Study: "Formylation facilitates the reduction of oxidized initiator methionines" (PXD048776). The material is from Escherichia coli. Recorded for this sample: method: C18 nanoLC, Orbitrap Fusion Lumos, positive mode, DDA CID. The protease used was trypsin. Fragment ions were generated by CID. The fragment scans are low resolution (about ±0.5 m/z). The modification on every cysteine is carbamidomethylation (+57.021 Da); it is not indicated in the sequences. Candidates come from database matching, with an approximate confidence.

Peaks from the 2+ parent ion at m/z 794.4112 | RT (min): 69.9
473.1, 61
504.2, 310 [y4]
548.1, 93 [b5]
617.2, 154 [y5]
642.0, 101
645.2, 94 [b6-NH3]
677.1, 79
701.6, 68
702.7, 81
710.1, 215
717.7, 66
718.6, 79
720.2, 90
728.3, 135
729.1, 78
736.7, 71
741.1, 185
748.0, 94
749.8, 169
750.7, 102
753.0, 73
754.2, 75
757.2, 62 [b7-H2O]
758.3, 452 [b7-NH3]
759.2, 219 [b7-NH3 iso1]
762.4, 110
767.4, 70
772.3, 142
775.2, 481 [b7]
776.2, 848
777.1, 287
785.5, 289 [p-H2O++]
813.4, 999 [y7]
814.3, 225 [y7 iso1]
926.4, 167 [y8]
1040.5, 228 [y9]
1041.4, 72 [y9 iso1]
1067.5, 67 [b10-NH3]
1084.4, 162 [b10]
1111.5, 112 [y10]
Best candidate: M(+31.99)ANQANIPVITLDR, good, 85%; or something else, speculative, 15%
Matched intensity: 56%
Backbone bonds with an ion: 6 of 13
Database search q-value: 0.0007
From protein: Ribose import binding protein RbsB (rbsB, P02925)
Protein positions: 102-115
Organism: Escherichia coli
Residues the ladder does not order: M1-Q4, P8-V9, T11-R14